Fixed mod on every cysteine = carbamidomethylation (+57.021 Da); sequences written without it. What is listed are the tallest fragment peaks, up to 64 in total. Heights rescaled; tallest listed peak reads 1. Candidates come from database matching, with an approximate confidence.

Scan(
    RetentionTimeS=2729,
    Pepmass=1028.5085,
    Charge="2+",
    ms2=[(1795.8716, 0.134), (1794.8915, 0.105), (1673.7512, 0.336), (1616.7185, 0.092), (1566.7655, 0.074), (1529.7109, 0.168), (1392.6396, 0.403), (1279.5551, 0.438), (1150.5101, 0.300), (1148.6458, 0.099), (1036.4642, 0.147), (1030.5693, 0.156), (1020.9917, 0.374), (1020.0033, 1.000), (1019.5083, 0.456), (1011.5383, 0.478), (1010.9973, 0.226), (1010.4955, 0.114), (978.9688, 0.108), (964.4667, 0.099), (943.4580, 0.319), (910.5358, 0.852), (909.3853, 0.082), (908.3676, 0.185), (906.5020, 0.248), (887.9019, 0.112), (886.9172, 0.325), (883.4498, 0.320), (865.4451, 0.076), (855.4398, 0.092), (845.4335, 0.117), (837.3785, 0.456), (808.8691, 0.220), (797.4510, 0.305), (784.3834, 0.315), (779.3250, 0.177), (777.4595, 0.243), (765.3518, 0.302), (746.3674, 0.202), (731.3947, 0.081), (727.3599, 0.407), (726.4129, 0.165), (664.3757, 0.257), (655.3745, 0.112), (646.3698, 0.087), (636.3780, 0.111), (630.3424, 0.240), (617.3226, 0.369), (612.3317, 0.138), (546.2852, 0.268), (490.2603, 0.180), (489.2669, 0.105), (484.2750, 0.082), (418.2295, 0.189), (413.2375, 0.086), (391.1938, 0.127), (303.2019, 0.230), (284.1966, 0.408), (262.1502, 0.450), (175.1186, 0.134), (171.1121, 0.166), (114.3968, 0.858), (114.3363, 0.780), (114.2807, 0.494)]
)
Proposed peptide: VALVGSHLENKECEVESR
Match confidence: firm
PTMs: only the fixed ones; Elemental formula: C85H142N26O31S; Bond coverage: 16 of 17; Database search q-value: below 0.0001; Precursor neutral mass: 2055.002 Da; Order taken from the database: C13-E14
Peak assignments:
175.1186  y1
262.1502  y2
391.1938  y3
490.2603  y4
779.3250  y6
908.3676  y7
1036.4642  y8
1150.5101  y9
1279.5551  y10
1392.6396  y11
1529.7109  y12
765.3518  y12²⁺
1616.7185  y13
808.8691  y13²⁺
1673.7512  y14
837.3785  y14²⁺
886.9172  y15²⁺
943.4580  y16²⁺
978.9688  y17²⁺
171.1121  b2
284.1966  b3
664.3757  b7
777.4595  b8
906.5020  b9
1148.6458  b11
1566.7655  b14
646.3698  b7-H2O
630.3424  b12-H2O²⁺
636.3780  a7
1019.5083  precursor-H2O²⁺
1020.0033  precursor-NH3²⁺

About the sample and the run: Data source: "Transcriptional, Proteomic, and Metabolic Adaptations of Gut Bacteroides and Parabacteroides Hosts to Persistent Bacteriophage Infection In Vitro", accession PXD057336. The protease here was trypsin. The instrument was Orbitrap Exploris 480, and the fragmentation method was HCD.